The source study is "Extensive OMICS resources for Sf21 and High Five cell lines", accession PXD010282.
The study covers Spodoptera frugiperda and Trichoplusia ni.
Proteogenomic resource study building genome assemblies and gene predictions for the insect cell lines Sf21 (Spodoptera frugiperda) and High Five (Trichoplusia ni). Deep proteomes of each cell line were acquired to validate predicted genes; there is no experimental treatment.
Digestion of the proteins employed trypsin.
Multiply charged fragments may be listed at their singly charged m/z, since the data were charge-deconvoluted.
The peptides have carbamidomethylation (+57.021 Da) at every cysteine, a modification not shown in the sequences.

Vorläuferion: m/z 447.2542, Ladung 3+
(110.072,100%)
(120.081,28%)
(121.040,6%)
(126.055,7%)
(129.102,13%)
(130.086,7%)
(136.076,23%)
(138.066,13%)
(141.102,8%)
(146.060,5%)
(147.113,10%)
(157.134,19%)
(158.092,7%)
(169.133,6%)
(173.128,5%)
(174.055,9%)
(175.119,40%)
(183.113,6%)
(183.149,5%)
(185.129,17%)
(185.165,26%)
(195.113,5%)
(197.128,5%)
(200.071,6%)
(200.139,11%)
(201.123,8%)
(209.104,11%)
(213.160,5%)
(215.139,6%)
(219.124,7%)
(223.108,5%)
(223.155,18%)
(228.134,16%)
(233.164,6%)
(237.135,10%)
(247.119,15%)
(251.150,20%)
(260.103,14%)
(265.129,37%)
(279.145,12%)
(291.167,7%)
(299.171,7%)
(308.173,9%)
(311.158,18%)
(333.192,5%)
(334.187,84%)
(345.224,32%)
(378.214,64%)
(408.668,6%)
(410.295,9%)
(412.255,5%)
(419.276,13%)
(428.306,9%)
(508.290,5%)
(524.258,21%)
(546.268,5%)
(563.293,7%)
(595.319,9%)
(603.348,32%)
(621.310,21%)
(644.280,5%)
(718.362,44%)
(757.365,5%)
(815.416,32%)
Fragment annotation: 110.07 [Imm-H], 157.13 [a2], 158.09 [y1-NH3], 175.12 [y1], 185.13 [b2], 299.17 [internal AIN], 311.16 [y5++], 412.26 [b4], 524.26 [y4], 621.31 [y5], 718.36 [y6], 815.42 [y7]
Candidate peptides:
- LAINLPPPPHDR (99%)
PTMs: none
Mass error: -0.0 ppm
Intensity explained: 32%
Precursor neutral mass: 1338.741 Da